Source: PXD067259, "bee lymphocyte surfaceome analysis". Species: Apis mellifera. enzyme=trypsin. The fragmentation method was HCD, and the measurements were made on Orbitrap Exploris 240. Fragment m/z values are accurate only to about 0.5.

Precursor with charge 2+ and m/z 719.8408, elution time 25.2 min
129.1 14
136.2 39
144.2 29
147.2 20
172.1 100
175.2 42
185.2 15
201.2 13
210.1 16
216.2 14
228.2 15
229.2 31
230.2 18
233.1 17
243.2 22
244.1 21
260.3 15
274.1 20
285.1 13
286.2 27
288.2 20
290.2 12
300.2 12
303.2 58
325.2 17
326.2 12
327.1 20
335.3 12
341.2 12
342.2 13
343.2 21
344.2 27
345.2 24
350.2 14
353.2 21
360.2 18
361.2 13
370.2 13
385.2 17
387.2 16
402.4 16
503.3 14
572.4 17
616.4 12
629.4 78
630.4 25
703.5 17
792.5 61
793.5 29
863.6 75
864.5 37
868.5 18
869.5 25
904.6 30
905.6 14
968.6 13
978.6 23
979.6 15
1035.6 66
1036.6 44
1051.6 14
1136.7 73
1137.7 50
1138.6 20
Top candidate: NGMTGDAYGGLNIR
Conf.: firm
Modified residues: none | Molecular formula: C59H95N19O21S | Calculated monoisotopic mass: 1437.6671 Da | Mass error: -0.0 ppm | Bonds covered: 11 of 13 | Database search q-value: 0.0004 | Precursor neutral mass: 1437.667 Da
Peak annotations:
129.1 14 unknown
136.2 39 Imm-Y
144.2 29 a2
147.2 20 unknown
172.1 100 b2
175.2 42 y1
185.2 15 unknown
201.2 13 unknown
210.1 16 unknown
216.2 14 unknown
228.2 15 unknown
229.2 31 unknown
230.2 18 unknown
233.1 17 unknown
243.2 22 unknown
244.1 21 unknown
260.3 15 unknown
274.1 20 unknown
285.1 13 b3-H2O
286.2 27 b3-NH3
288.2 20 y2
290.2 12 unknown
300.2 12 unknown
303.2 58 b3
325.2 17 unknown
326.2 12 unknown
327.1 20 unknown
335.3 12 unknown
341.2 12 unknown
342.2 13 unknown
343.2 21 unknown
344.2 27 unknown
345.2 24 unknown
350.2 14 unknown
353.2 21 unknown
360.2 18 unknown
361.2 13 unknown
370.2 13 unknown
385.2 17 unknown
387.2 16 b4-NH3
402.4 16 y3
503.3 14 unknown
572.4 17 y5
616.4 12 unknown
629.4 78 y6
630.4 25 y6 iso1
703.5 17 unknown
792.5 61 y7
793.5 29 y7 iso1
863.6 75 y8
864.5 37 y8 iso1
868.5 18 unknown
869.5 25 unknown
904.6 30 unknown
905.6 14 unknown
968.6 13 unknown
978.6 23 y9
979.6 15 y9 iso1
1035.6 66 y10
1036.6 44 y10 iso1
1051.6 14 unknown
1136.7 73 y11
1137.7 50 y11 iso1
1138.6 20 unknown